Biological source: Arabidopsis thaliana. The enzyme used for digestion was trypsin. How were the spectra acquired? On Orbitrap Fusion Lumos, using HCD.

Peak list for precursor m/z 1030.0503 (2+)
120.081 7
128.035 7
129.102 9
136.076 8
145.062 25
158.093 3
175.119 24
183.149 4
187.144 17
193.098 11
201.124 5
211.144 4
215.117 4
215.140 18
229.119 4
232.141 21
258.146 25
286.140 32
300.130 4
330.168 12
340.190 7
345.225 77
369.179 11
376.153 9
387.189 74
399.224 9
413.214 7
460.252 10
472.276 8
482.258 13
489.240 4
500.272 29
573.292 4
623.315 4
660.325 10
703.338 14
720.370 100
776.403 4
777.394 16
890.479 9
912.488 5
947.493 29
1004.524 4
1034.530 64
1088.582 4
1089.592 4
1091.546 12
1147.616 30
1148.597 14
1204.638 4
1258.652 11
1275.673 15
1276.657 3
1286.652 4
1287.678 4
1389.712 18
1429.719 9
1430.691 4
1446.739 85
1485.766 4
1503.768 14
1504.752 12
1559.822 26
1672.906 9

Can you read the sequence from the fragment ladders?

Precursor m/z 1030.0503 at 2+ works out to 2058.086 Da neutral mass.

With water plus a proton (19.018) as the starting point, the y ladder from the C-terminus reads:
y1 175.119: +156.101 = R
y2 232.141: +57.022 = G
y3 345.225: +113.084 = L/I
y4 460.252: +115.027 = D
y5 623.315: +163.063 = Y
y6 720.370: +97.055 = P
y8 890.479: +170.109 = a gap, perhaps A + V, or G + L/I
y9 947.493: +57.014 = G
y10 1034.530: +87.037 = S
y11 1147.616: +113.086 = L/I
y12 1275.673: +128.057 = Q
y13 1389.712: +114.039 = N
y14 1446.739: +57.027 = G
y15 1559.822: +113.083 = L/I
y16 1672.906: +113.084 = L/I
From the last y ion to the intact peptide (MH+): 386.19 = an unread stretch

b ladder, read from the N-terminal end, beginning with a proton (1.007):
b2 215.140: +214.133 = a gap, perhaps L/I + T
b3 387.189: +172.049 = D(+57.02)
b4 500.272: +113.083 = L/I
b 912.488: +412.216 = an unread stretch

What the steps support is <214.133>D[Carbamidomethyl]LLGNQLSG<170.109>PYDLGR; they leave the rest open. I and L are not distinguished.

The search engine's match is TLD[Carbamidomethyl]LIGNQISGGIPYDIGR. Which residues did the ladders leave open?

The gap of 214.133 is TL, calculated 214.132.
The gap of 170.109 is GI, calculated 170.106.
Total: 2058.075 Da calculated, 2058.086 Da from the precursor.

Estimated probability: 90%
Peaks accounted for: 175.119 [y1], 232.141 [y2], 345.225 [y3], 460.252 [y4], 623.315 [y5], 720.370 [y6], 890.479 [y8], 947.493 [y9], 1034.530 [y10], 1147.616 [y11], 1275.673 [y12], 1389.712 [y13], 1446.739 [y14], 1559.822 [y15], 1672.906 [y16], 215.140 [b2], 387.189 [b3], 500.272 [b4], 912.488 [b8], 158.093 [y1-NH3], 215.117 [y2-NH3], 703.338 [y6-NH3], 1258.652 [y12-NH3], 1429.719 [y14-NH3], 369.179 [b3-H2O], 482.258 [b4-H2O], 187.144 [a2], 472.276 [a4], 145.062 [internal SG], 183.149 [internal IP-CO], 201.124 [internal IS], 211.144 [internal IP], 229.119 [internal DI], 258.146 [internal ISG], 286.140 [internal LD[Carbamidomethyl]], 300.130 [internal GNQ], 376.153 [internal PYD], 399.224 [internal LD[Carbamidomethyl]L], 413.214 [internal IGNQ], 136.076 [imm Y]